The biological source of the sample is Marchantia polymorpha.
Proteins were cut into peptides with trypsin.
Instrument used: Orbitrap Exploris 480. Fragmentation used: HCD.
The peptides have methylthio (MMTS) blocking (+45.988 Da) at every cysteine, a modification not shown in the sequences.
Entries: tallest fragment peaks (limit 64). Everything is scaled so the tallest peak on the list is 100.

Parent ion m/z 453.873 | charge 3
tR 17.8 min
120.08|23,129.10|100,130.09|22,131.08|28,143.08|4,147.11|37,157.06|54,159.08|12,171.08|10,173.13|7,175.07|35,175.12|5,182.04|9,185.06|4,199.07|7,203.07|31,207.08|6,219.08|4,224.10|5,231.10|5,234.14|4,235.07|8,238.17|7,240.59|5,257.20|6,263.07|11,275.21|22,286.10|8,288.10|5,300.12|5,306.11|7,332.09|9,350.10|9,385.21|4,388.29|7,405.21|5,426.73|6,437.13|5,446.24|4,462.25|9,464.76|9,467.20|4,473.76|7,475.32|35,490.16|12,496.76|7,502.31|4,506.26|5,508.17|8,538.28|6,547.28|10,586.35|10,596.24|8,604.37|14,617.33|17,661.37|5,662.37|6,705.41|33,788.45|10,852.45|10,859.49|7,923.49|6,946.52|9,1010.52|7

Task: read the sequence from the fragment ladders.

The precursor at m/z 453.873, charge 3+, has a neutral mass of 1358.597 Da.

From a start of water plus a proton (19.018), the y ions read from the C-terminal end:
y1 147.11: +128.09 = K
y2 275.21: +128.10 = K
y3 388.29: +113.08 = L/I
y4 475.32: +87.03 = S
y5 604.37: +129.05 = E
y6 705.41: +101.04 = T
y7 852.45: +147.04 = M(+15.99)
y8 923.49: +71.04 = A
y9 1010.52: +87.03 = S
Step from the last y ion to MH+: 349.08 = an open gap

b series read N-terminus first; origin at a proton (1.007):
b2 203.07: +202.06 = a gap that may be A + M, or D + S (this step gives no order)
b3 350.10: +147.03 = M(+15.99)
b4 437.13: +87.03 = S
b5 508.17: +71.04 = A

Putting the steps together: <202.06>M[Oxidation]SAM[Oxidation]TESLKK. This is not a full sequence. Read L as L or I.

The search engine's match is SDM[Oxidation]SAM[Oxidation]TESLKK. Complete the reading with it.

202.06: SD, 202.059 by calculation
Whole peptide: calculated 1358.606 Da, measured 1358.597.

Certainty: 99%
Marked peaks: y1-H2O 129.10, y1-NH3 130.09, int. SA-CO 131.08, y1 147.11, int. SA 159.08, a2 175.07, b2-H2O 185.06, b2 203.07, int. M[Oxidation]S-CO 207.08, int. AM[Oxidation] 219.08, int. TE 231.10, int. M[Oxidation]S 235.07, y4^2+ 238.17, y2-H2O 257.20, int. DM[Oxidation] 263.07, y2 275.21, b3-CH4SO 286.10, int. M[Oxidation]SA-H2O 288.10, int. M[Oxidation]SA 306.11, b3-H2O 332.09, b3 350.10, y3 388.29, y7^2+ 426.73, b4 437.13, y8^2+ 462.25, y4 475.32, b5-H2O 490.16, y9-H2O^2+ 496.76, b5 508.17, y5-H2O 586.35, y5 604.37, y6 705.41, y7-CH4SO 788.45, y7 852.45, y8-CH4SO 859.49, y8 923.49, y9-CH4SO 946.52, y9 1010.52